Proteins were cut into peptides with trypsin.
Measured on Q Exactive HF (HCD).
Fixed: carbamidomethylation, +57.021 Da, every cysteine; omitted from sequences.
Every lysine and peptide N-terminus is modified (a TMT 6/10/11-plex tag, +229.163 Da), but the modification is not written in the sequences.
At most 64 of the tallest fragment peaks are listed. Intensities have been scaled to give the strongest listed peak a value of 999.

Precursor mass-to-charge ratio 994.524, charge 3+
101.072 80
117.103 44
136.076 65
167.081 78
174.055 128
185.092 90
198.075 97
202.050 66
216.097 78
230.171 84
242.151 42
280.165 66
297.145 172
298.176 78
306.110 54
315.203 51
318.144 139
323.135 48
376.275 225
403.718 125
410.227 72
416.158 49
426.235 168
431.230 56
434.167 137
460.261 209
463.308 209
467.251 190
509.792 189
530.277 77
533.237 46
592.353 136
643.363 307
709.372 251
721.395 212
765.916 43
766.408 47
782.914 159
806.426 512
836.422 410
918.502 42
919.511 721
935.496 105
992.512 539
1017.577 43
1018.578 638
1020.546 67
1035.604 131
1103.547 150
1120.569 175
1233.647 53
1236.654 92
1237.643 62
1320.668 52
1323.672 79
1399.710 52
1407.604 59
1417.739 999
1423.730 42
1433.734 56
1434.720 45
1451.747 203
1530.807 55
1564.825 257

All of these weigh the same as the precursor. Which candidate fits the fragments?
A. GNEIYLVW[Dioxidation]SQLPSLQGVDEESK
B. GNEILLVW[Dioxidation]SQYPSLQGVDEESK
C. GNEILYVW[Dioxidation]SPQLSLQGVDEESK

A
Compare the matched b and y ions: 21 for A, 15 for B and 16 for C.

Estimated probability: 90%
Peak assignments:
imm(Q) 101.072
imm(Y) 136.076
internal PS-H2O 167.081
internal PS 185.092
internal SQ 216.097
whole tag 230.171
internal QL 242.151
internal LPS-H2O 280.165
internal LPS 298.176
internal W[Dioxidation]S 306.110
internal VW[Dioxidation] 318.144
y1 376.275
internal W[Dioxidation]SQ-H2O 416.158
internal SQLP 426.235
internal LVW[Dioxidation] 431.230
internal W[Dioxidation]SQ 434.167
y2 463.308
b3 530.277
internal VW[Dioxidation]SQ 533.237
y3 592.353
b4 643.363
y11++ 709.372
y4 721.395
y12++ 765.916
b5 806.426
y5 836.422
b6 919.511
y6 935.496
y7 992.512
b7 1018.578
y8-NH3 1103.547
y8 1120.569
y9 1233.647
b8 1236.654
b9 1323.672
y11 1417.739
b10-H2O 1433.734
b10-NH3 1434.720
b10 1451.747
b11 1564.825